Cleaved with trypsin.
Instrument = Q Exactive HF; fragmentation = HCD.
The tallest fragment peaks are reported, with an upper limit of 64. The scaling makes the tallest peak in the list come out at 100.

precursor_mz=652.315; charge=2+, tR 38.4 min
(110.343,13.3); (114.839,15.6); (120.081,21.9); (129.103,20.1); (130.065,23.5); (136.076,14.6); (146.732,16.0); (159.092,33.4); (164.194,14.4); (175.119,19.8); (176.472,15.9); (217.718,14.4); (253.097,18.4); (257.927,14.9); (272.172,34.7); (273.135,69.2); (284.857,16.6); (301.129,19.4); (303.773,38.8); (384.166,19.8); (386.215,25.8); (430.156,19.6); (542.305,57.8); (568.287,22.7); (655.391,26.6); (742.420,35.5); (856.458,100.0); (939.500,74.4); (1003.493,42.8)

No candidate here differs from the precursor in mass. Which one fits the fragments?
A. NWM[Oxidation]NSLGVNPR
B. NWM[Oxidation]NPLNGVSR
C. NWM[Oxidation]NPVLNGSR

A; NWM[Oxidation]NSLGVNPR. Matches among the b and y ions: 9 for A, 5 for B and 5 for C.

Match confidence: 99%
Fragment matches:
imm(W)	159.092
y1	175.119
y2	272.172
a2	273.135
b2	301.129
b3-CH4SO	384.166
y3	386.215
b3-H2O	430.156
y5	542.305
y6	655.391
y7	742.420
y8	856.458
y9-CH4SO	939.500
y9	1003.493